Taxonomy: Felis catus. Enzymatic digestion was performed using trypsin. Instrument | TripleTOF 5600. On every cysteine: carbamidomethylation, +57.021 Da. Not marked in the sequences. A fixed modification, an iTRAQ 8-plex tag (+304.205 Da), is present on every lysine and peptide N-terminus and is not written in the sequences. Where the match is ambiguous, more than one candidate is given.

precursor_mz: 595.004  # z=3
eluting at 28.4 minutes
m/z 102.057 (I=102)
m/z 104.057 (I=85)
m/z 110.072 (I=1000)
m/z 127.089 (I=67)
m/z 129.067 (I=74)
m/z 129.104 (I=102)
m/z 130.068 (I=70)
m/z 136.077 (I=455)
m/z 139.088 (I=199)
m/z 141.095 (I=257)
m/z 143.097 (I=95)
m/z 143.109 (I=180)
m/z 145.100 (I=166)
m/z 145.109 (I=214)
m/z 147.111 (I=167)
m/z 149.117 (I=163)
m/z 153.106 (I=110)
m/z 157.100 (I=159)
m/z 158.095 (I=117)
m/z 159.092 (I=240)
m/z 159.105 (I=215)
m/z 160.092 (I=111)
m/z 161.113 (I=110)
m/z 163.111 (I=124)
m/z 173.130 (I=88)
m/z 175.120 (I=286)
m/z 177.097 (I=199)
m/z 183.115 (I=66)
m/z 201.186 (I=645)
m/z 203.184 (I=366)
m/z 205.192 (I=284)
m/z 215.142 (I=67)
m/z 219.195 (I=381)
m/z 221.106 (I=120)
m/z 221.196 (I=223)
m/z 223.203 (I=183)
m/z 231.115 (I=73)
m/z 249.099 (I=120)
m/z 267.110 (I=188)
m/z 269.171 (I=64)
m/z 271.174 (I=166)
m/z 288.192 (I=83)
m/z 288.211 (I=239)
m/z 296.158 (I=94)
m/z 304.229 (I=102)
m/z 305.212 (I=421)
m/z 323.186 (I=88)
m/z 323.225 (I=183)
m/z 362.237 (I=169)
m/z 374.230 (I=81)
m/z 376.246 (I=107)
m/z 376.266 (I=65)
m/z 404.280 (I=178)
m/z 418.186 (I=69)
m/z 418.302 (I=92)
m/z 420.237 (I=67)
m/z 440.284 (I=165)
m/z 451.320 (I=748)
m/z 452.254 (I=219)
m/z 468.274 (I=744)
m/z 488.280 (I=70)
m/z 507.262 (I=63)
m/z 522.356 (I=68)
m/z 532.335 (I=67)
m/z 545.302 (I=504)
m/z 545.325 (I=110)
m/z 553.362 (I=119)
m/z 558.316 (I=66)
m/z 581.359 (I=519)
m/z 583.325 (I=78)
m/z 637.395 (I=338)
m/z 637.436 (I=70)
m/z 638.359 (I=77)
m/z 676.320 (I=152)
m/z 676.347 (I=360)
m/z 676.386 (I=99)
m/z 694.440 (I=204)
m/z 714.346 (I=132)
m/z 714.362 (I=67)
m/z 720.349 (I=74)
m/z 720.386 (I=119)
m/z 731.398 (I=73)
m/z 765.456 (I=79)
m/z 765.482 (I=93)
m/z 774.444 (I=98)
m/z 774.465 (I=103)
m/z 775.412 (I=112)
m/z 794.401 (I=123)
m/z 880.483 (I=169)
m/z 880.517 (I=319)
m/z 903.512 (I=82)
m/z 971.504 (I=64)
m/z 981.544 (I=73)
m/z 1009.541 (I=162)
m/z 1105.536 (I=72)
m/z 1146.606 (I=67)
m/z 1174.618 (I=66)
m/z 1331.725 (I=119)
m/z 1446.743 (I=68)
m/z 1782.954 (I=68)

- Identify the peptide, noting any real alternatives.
  1. YLLADEHWK, 0.99

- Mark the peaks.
  110.072 is imm. H, 136.077 is imm. Y, 159.092 is imm. W, 305.212 is tag ion, 440.284 is a1, 451.320 is y1, 452.254 is y4(2+), 468.274 is b1, 553.362 is a2, 581.359 is b2, 637.395 is y2, 694.440 is b3, 765.482 is b4, 774.465 is y3, 880.517 is b5, 903.512 is y4, 1009.541 is b6, 1146.606 is b7

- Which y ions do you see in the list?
  y1, y2, y3 and y4.

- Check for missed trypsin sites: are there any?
  None were missed.